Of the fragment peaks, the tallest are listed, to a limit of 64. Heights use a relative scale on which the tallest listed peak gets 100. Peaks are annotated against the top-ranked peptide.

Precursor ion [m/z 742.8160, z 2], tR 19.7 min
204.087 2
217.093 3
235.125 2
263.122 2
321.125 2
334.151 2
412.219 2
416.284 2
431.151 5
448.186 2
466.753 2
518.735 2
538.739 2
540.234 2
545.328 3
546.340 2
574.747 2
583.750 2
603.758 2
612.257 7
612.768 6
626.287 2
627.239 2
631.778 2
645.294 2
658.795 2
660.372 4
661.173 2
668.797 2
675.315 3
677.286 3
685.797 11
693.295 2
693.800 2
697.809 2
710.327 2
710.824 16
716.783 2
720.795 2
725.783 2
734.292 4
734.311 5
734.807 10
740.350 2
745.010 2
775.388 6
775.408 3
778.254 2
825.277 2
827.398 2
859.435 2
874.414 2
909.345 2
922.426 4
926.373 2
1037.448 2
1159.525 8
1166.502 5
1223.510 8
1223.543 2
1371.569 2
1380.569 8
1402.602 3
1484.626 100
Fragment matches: y5 660.372, y6 +D 775.388, y7 +M[Oxidation] 922.426, y8 +D 1037.448, y9 +E 1166.502, y9++ 583.750, y10 +G 1223.510, y10++ 612.257, y11++ +F 685.797, b4 448.186, b7 +DM[Oxidation]D 825.277, y9-H2O++ 574.747, y10-CH4SO 1159.525, y10-NH3++ 603.758, y11-NH3++ 677.286, b4-NH3 431.151, parent-NH3++ 734.311, parent 1484.626
ID: NFGEDM[Oxidation]DDERLK
Est. probability: 0.99
Next best: n/a
Mods: oxidation on M6
Precursor mass error: -5.0 ppm
Matched intensity: 58%
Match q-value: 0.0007
Observed mass: 1483.617 Da

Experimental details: This one is from Bos taurus. The sample: strain: Holstein (donor dams); material: pooled embryos; setting: developed in vivo; time: blastocyst. Digestion protease: trypsin. The instrument was timsTOF Pro.